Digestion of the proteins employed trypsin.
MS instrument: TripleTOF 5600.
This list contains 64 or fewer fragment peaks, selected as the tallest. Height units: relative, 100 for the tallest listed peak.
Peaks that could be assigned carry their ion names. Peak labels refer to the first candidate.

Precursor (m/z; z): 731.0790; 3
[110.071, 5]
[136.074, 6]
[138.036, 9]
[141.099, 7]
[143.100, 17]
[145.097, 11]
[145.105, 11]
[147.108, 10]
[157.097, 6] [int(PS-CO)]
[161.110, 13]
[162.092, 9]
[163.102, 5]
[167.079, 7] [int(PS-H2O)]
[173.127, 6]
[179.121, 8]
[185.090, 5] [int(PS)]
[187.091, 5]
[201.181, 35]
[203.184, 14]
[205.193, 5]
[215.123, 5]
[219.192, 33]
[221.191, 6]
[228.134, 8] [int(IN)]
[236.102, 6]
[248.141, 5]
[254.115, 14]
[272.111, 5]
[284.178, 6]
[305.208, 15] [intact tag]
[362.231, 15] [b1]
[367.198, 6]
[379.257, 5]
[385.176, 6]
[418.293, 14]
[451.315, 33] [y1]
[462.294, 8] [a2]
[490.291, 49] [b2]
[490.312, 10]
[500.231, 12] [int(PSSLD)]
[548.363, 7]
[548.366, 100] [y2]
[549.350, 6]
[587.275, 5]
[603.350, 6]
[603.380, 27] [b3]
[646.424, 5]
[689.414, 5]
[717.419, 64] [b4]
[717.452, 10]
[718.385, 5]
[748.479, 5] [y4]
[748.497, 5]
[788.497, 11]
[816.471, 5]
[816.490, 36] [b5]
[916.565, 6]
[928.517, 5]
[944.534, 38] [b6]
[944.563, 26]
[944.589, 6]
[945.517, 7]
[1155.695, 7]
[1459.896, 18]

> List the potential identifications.
1. (+304.21)-GQINVQPSSLDSLPK(+304.21) (high)

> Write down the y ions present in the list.
y1, y2 and y4.

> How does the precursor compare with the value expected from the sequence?
We calculate m/z 731.0896, so the error is -14.5 ppm.

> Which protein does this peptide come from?
Carbohydrate-binding-like fold protein (Ahy_A06g027131, A0A445CMQ2), residues 690 to 704; the same sequence is also encoded elsewhere (other genes: 1).

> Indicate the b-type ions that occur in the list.
b1, b2, b3, b4, b5 and b6.